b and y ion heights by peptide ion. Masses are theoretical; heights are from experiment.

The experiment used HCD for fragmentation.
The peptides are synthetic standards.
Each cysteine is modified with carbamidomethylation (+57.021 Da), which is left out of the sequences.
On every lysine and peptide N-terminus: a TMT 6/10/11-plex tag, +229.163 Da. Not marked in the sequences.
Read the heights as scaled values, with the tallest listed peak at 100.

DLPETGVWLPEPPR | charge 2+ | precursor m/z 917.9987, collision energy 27
175.1190 | 6 = y1
272.1717 | 2 = y2
345.1971 | 53 = b1
369.2245 | 100 = y3
458.2812 | 81 = b2
498.2671 | 1 = y4
555.3340 | 3 = b3
595.3198 | 25 = y5
684.3766 | 12 = b4
689.3617 | 2 = y12++
708.4039 | 7 = y6
745.9037 | 1 = y13++
785.4243 | 6 = b5
842.4457 | 4 = b6
894.4832 | 9 = y7
941.5141 | 13 = b7
993.5516 | 2 = y8
1050.5731 | 5 = y9
1127.5934 | 8 = b8
1151.6207 | 6 = y10
1240.6775 | 13 = b9
1280.6633 | 2 = y11
1377.7162 | 25 = y12
1466.7728 | 13 = b11
1490.8002 | 7 = y13

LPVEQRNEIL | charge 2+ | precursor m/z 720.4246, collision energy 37
132.1019 | 2 = y1
245.1860 | 3 = y2
343.2543 | 97 = b1
440.3070 | 3 = b2
476.7925 | 10 = b6++
533.8140 | 5 = b7++
539.3754 | 15 = b3
549.3011 | 2 = y9++
598.3353 | 32 = b8++
644.3726 | 3 = y5
654.8773 | 10 = b9++
668.4180 | 23 = b4
772.4312 | 28 = y6
796.4766 | 6 = b5
901.4738 | 5 = y7
1000.5422 | 4 = y8
1097.5950 | 100 = y9

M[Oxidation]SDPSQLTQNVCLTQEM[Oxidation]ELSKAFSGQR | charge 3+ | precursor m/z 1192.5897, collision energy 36
175.1190 | 31 = y1
303.1775 | 5 = y2
360.1990 | 23 = y3
377.2056 | 15 = b1
447.2310 | 26 = y4
511.8009 | 13 = y7++
555.3169 | 13 = y8++
579.2646 | 100 = b3
594.2994 | 28 = y5
611.8589 | 21 = y9++
665.3365 | 41 = y6
676.3802 | 8 = y10++
763.3494 | 13 = b5
878.4485 | 8 = y13++
891.4080 | 36 = b6
985.5143 | 5 = y15++
1004.4920 | 26 = b7
1022.5944 | 18 = y7
1065.5297 | 13 = y16++
1105.5397 | 18 = b8
1109.6265 | 31 = y8
1222.7106 | 23 = y9
1233.5983 | 8 = b9
1347.6412 | 8 = b10
1351.7532 | 13 = y10
1446.7096 | 10 = b11
1491.7347 | 8 = b22++
1499.2522 | 13 = y24++